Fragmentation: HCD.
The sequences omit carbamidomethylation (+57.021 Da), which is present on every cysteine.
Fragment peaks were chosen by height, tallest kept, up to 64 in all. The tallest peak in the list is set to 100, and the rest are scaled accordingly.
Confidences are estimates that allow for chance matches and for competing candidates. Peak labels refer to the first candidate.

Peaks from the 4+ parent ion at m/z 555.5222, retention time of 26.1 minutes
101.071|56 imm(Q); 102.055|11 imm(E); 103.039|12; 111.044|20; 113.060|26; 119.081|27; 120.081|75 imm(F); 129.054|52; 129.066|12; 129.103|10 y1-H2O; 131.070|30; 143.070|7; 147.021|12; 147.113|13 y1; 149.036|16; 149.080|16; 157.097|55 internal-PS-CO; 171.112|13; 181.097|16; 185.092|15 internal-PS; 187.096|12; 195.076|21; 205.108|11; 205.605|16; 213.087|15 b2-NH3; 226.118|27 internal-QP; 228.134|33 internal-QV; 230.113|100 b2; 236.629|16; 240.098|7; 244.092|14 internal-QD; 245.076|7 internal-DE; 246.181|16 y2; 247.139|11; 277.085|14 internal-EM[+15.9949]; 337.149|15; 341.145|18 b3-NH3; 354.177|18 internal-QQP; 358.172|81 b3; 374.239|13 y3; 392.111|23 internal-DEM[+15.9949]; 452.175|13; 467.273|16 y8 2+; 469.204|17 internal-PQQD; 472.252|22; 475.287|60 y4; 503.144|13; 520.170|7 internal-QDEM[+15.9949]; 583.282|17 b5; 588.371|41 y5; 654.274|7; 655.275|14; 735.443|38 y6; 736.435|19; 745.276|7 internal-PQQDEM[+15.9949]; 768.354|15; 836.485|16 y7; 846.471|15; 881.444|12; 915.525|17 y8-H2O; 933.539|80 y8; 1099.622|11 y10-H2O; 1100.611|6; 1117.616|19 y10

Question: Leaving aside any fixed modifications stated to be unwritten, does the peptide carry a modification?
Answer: Yes. Mods: oxidation on M9.

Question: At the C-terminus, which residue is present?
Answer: Lysine, i.e. K.

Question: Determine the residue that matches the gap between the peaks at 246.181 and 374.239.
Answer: They sit 128.058 apart, and that matches glutamine (Q) (residue mass 128.059).

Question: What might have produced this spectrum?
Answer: TQQPQQDEM[+15.9949]PSPTFLTQVK 0.99

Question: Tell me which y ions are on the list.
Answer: y1, y2, y3, y4, y5, y6, y7, y8 and y10.

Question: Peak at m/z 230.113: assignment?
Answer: The signal at m/z 230.113 corresponds to b2, namely the first 2 residues (TQ), charge 1+.

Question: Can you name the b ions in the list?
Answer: b2, b3 and b5.